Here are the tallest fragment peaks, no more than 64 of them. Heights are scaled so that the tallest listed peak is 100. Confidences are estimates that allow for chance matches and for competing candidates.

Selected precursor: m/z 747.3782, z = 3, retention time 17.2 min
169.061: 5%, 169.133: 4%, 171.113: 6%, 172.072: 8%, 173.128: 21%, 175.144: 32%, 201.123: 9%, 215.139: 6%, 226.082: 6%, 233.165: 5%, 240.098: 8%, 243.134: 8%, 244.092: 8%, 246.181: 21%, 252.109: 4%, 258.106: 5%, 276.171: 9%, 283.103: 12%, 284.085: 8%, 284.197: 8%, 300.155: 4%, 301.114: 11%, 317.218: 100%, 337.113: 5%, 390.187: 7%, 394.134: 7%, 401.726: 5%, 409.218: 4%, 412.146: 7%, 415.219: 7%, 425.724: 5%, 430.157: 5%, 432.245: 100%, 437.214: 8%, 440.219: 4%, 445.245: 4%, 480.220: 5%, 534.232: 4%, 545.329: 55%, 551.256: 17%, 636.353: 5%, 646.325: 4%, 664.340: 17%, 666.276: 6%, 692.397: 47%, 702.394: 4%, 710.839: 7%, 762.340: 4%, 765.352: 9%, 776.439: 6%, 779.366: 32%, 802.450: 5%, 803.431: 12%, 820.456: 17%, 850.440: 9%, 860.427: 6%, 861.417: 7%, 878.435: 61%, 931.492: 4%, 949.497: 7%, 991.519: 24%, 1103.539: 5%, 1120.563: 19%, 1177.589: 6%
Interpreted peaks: nothing assigned
Best hit: none found
Measured neutral mass: 2239.113 Da

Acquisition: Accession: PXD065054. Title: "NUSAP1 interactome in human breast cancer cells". The sample was obtained from Homo sapiens. Anti-Flag magnetic bead IP from NETN lysate of MDA-MB-231 Flag-NUSAP1 cells (MG132 10 µM, 6 h); SDS-PAGE, in-gel trypsin digestion; nanoLC (EASY-nLC 1000) coupled to Q Exactive Plus; Proteome Discoverer. Experimental condition: strain: MDA-MB-231; material: cell lysate; genotype: stable Flag-NUSAP1 expression; health: triple-negative breast cancer; treatment: MG132; dose: 10 µM; time: 6 h; extract: anti-Flag immunoprecipitation. Enzymatic digestion was performed using trypsin. The experiment used HCD for fragmentation.